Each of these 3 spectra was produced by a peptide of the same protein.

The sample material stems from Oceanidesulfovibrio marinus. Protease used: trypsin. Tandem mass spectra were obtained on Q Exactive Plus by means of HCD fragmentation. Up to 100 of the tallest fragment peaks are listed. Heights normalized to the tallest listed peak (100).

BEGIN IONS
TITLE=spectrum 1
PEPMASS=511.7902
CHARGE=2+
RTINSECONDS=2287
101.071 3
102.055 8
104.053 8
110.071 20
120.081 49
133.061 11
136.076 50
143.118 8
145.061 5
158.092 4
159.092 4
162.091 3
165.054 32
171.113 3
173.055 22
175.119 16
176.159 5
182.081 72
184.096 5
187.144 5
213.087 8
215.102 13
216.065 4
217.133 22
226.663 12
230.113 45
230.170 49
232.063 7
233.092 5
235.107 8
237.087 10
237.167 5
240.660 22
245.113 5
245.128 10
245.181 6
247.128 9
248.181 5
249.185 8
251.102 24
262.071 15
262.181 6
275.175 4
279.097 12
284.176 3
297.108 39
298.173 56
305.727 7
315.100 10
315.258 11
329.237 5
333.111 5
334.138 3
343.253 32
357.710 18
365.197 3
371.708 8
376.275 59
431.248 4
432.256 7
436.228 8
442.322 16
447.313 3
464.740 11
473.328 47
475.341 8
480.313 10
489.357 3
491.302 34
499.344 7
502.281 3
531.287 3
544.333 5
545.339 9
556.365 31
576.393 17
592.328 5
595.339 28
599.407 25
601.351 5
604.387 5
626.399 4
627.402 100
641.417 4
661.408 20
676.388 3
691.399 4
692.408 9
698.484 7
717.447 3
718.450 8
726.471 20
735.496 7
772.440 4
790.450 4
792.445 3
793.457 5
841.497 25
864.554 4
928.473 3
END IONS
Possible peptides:
- (tmt)-LVGGAVDY 0.99
Fragment assignments: 136.076 imm. Y; 182.081 y1; 230.170 intact tag; 279.097 y2-H2O; 297.108 y2; 315.258 a1; 343.253 b1; 442.322 b2; 499.344 b3; 556.365 b4; 599.407 a5; 627.402 b5; 726.471 b6; 841.497 b7

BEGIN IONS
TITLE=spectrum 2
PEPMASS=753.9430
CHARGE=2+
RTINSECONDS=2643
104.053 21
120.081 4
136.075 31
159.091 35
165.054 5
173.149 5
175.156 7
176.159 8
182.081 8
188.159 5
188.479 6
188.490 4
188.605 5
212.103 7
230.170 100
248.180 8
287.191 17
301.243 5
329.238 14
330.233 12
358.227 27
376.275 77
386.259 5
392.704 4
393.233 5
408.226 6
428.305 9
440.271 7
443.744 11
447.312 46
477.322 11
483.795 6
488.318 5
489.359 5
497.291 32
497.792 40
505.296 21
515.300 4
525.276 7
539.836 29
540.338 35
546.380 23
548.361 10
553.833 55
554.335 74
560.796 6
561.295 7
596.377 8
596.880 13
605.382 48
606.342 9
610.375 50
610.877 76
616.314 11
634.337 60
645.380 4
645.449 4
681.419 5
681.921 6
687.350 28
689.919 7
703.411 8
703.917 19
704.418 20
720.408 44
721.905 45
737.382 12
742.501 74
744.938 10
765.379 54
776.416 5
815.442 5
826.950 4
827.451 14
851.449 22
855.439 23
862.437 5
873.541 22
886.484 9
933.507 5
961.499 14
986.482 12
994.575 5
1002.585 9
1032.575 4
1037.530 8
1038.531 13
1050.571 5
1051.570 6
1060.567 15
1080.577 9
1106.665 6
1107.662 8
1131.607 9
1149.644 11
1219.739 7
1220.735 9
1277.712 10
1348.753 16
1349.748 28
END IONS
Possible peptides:
- (tmt)-GAFEMPVVAK(tmt) 0.99
Fragment assignments: 104.053 imm. M; 120.081 imm. F; 230.170 intact tag; 287.191 b1; 330.233 a2; 358.227 b2; 376.275 y1; 447.312 y2; 505.296 b3; 546.380 y3; 606.342 a4; 634.337 b4; 645.449 y4; 737.382 a5; 742.501 y5; 744.938 p-H2O++; 765.379 b5; 862.437 b6; 873.541 y6; 933.507 a7; 961.499 b7; 1002.585 y7; 1032.575 a8; 1060.567 b8; 1131.607 b9; 1149.644 y8

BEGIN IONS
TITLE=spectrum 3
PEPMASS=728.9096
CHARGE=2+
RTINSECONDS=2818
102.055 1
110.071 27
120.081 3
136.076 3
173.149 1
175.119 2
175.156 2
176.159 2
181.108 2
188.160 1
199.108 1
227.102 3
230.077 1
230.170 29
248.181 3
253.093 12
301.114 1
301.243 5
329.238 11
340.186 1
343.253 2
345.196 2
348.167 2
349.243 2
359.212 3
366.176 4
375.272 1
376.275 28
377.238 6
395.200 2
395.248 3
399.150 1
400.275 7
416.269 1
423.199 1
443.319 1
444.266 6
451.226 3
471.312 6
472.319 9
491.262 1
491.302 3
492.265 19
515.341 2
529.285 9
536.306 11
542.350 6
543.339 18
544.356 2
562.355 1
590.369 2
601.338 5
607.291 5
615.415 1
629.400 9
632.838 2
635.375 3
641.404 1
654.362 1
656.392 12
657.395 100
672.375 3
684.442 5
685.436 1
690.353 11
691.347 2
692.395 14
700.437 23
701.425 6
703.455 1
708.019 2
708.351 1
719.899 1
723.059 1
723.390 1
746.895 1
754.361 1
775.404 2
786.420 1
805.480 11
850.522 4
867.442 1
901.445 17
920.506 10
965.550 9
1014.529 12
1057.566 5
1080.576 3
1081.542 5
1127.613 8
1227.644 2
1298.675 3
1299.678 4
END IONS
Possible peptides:
- (tmt)-FN(deam)DFIVDK(tmt) 0.99
Fragment assignments: 120.081 imm. F; 230.170 intact tag; 349.243 a1; 376.275 y1; 377.238 b1; 491.302 y2; 492.265 b2; 590.369 y3; 607.291 b3; 703.455 y4; 719.899 p-H2O++; 754.361 b4; 850.522 y5; 867.442 b5; 965.550 y6; 1080.576 y7; 1081.542 b7

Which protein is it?
6,7-dimethyl-8-ribityllumazine synthase (ribH, A0ABX6NGA3).

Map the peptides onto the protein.
FNDFIVDK (25-32), LVGGAVDY (33-40), GAFEMPVVAK (58-67).

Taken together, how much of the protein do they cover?
Of 156 residues, they cover 26 (17%).